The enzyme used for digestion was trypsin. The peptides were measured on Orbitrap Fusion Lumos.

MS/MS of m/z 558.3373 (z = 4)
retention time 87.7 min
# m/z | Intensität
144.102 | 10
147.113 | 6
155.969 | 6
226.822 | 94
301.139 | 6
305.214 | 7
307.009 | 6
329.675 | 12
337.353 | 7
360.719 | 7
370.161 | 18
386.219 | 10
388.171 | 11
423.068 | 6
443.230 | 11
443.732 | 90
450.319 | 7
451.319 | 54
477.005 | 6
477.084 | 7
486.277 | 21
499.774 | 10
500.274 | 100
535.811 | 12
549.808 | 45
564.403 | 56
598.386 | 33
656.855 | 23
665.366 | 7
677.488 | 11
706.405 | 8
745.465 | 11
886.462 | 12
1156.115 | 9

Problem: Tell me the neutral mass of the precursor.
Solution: 2229.320 Da, obtained as 4 × (m/z − 1.00728).

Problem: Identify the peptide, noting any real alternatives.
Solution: (+304.21)-THDIDLVVDQLILK(+304.21)
P(correct): 0.99

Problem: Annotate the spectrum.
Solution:
305.214: whole tag
329.675: b3²⁺
386.219: b4²⁺
443.732: b5²⁺
451.319: y1
500.274: b6²⁺
549.808: b7²⁺
564.403: y2
656.855: b9²⁺
677.488: y3
886.462: b5

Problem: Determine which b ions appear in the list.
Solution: b3, b4, b5, b6, b7 and b9.

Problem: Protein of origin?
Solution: UvrABC system protein A (uvrA, A0A162GB96), residues 202 to 215; the same sequence is also encoded elsewhere (other genes: 1).

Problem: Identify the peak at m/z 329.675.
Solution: The peak at m/z 329.675 is b3²⁺: the first 3 residues (THD), charge 2+.